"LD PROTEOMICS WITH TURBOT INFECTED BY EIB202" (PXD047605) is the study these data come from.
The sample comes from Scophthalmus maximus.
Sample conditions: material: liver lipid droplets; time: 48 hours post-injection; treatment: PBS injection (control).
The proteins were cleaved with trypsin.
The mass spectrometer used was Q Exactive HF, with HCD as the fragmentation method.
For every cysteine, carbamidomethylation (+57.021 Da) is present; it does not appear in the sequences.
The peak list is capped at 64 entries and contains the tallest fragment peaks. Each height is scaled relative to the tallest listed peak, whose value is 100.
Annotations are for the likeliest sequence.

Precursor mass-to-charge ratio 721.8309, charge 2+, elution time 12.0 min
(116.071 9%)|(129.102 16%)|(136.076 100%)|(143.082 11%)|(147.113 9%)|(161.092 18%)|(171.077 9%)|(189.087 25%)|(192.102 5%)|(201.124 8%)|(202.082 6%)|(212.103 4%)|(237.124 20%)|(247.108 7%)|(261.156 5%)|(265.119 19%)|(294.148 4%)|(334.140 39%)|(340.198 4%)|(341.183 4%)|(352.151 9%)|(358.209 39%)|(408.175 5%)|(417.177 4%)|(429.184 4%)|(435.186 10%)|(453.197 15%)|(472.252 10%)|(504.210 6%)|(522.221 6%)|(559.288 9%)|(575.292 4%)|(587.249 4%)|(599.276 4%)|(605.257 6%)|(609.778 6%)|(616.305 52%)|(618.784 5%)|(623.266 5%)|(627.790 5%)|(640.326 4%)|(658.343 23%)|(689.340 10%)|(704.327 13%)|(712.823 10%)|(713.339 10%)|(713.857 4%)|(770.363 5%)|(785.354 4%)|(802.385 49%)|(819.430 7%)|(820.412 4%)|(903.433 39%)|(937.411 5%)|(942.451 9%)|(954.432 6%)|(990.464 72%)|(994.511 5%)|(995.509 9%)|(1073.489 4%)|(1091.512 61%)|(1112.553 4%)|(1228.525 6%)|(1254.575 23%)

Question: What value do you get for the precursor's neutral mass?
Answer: Using (m/z − 1.00728) × 2, the mass is 1441.647 Da.

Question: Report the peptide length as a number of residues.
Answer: Residue count: 13.

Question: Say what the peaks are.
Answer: 136.076 = imm Y; 990.464 = y9; 1091.512 = y10; 616.305 = y6; 802.385 = y7; 903.433 = y8; 358.209 = y3; 334.140 = b3-H2O; 189.087 = b2; 1254.575 = y11; 237.124 = internal TY-CO; 265.119 = internal TY; 161.092 = a2; 129.102 = y1-H2O; 453.197 = b4; 472.252 = y4; 712.823 = parent-H2O++; 435.186 = b4-H2O; 171.077 = b2-H2O; 559.288 = y5; 352.151 = b3; 147.113 = y1; 247.108 = internal TY-H2O; 522.221 = b5-H2O; 202.082 = internal SN; 627.790 = y11++; 623.266 = b6-H2O; 261.156 = y2; 618.784 = y11-H2O++; 785.354 = y7-NH3; 341.183 = y3-NH3; 212.103 = internal NP; 599.276 = y6-NH3; 340.198 = y3-H2O

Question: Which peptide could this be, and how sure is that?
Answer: STYTSTWGSNPNK (confident)

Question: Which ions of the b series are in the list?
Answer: b2, b3 and b4.